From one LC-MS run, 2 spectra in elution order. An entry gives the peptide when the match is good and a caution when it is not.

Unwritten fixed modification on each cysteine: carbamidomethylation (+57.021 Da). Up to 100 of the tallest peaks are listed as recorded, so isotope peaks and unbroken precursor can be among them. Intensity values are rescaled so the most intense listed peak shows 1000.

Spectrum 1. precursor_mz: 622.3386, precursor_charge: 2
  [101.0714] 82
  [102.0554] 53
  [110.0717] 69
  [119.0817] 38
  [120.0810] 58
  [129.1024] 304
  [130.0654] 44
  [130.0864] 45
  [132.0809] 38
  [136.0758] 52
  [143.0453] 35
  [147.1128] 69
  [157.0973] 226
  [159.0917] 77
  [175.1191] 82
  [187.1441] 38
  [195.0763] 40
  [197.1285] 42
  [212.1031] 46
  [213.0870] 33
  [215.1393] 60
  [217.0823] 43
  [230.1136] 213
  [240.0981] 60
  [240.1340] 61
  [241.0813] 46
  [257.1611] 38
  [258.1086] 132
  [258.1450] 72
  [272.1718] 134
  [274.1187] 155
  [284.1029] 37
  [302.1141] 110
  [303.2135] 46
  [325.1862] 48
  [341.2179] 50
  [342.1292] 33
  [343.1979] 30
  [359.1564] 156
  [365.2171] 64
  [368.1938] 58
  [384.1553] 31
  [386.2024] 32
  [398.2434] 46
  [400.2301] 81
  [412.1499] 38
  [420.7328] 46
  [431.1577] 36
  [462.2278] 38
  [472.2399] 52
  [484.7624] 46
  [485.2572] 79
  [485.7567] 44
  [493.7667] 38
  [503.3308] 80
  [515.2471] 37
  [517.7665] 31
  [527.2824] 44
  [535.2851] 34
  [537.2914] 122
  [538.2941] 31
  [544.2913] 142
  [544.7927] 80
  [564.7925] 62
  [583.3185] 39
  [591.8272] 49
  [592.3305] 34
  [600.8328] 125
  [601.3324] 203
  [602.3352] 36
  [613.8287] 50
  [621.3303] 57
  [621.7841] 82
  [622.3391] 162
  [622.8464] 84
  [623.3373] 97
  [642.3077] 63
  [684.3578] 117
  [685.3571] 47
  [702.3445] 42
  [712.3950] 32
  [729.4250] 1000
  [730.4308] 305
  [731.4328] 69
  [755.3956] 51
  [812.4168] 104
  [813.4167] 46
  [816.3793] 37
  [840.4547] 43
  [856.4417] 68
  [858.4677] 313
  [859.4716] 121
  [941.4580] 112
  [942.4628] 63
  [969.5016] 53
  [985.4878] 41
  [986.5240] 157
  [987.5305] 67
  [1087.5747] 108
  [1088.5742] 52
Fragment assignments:
147.11  y1 +K
303.21  y2 +R
503.33  y4 +SI
729.43  y6 +PE
365.22  y6^2
858.47  y7 +E
986.52  y8 +Q
493.77  y8^2
1087.57  y9 +T
544.29  y9^2
157.10  b1 +[Carbamyl]-L
258.15  b2 +T
386.20  b3 +Q
515.25  b4 +E
941.46  b8
130.09  y1-NH3
712.40  y6-NH3
840.45  y7-H2O
420.73  y7-H2O^2
969.50  y8-NH3
484.76  y8-H2O^2
485.26  y8-NH3^2
535.29  y9-H2O^2
240.13  b2-H2O
368.19  b3-H2O
129.10  a1
613.83  p-NH3^2
622.34  p^2
212.10  internal TQ-H2O
217.08  internal ES
230.11  internal TQ
240.10  internal QE-H2O
258.11  internal QE
359.16  internal TQE
583.32  internal PESIR
101.07  imm Q
102.06  imm E
485.76  y8-NH3^2 M+1
544.79  y9^2 M+1
622.85  p^2 M+1
730.43  y6 M+1
731.43  y6 M+2
859.47  y7 M+1
942.46  b8 M+1
987.53  y8 M+1
1088.57  y9 M+1
Proposed peptide: [Carbamyl]-LTQEPESIRK (very high)

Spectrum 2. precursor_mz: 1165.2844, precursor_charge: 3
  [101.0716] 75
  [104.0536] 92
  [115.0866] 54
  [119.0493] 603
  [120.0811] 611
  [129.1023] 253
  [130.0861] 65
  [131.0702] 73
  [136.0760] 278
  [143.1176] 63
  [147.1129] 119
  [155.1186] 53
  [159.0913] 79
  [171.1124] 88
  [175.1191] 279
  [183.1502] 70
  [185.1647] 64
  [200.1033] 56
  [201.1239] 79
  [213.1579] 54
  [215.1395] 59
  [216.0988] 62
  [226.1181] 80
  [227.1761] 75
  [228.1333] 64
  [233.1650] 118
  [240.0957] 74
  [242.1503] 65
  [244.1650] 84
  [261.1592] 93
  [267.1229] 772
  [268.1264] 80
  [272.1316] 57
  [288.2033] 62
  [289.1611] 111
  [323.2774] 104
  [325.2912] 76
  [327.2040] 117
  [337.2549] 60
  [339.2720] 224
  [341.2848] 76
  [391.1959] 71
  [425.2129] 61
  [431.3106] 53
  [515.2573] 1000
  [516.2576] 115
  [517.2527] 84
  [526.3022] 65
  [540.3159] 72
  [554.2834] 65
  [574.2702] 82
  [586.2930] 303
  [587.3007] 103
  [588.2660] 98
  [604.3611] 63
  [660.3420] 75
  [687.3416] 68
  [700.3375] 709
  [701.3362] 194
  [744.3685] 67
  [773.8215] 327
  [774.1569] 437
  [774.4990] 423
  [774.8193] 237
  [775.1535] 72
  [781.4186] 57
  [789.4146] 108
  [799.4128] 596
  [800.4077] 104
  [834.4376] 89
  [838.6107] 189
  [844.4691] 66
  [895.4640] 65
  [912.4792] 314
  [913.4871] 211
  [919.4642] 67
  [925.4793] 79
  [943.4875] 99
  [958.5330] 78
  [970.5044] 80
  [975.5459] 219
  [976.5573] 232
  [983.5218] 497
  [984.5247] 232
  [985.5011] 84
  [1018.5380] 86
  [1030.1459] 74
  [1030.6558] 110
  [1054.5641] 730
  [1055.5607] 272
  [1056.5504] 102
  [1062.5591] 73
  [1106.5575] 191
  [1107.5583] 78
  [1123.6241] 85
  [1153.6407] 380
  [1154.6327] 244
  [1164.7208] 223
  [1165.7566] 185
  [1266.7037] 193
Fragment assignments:
175.12  y1 +R
289.16  y2 +N
515.26  y4 +PE
586.29  y5 +A
700.34  y6 +N
799.41  y7 +V
912.48  y8 +L
983.52  y9 +A
1054.56  y10 +A
1153.64  y11 +V
1266.70  y12 +L
171.11  b2 +AV
517.25  b6
574.27  b7 +G
687.34  b8 +L
744.37  b9 +G
272.13  y2-NH3
391.20  y7-H2O^2
895.46  y8-NH3
143.12  a2
185.16  internal LV-CO
201.12  internal LS
213.16  internal LV
216.10  internal SGA
227.18  internal LL
228.13  internal GLG
233.17  internal FL-CO
242.15  internal VAA
261.16  internal FL
327.20  internal LVN
101.07  imm Q
104.05  imm M
120.08  imm F
516.26  y4 M+1
587.30  y5 M+1
701.34  y6 M+1
913.49  y8 M+1
984.52  y9 M+1
1055.56  y10 M+1
Proposed peptide: AVSGAMGLGFLLSMLFFIEQN[Deamidated]LVAALVNAPENR (low) or AVSGAMGLGFLLSMLFFIEQ[Deamidated]NLVAALVNAPENR (very low) or AVSGAMGLGFLLSMLFFIEQNLVAALVNAPENR at M+1 (very low)

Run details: The sample derives from Homo sapiens. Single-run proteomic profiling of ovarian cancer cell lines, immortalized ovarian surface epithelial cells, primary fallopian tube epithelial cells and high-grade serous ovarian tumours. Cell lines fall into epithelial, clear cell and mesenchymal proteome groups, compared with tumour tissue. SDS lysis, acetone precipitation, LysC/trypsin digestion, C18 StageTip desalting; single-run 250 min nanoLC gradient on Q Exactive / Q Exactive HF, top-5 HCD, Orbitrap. Sample details: material: cell line; strain: SNU119. Protease: trypsin. Precursor fragmentation: HCD.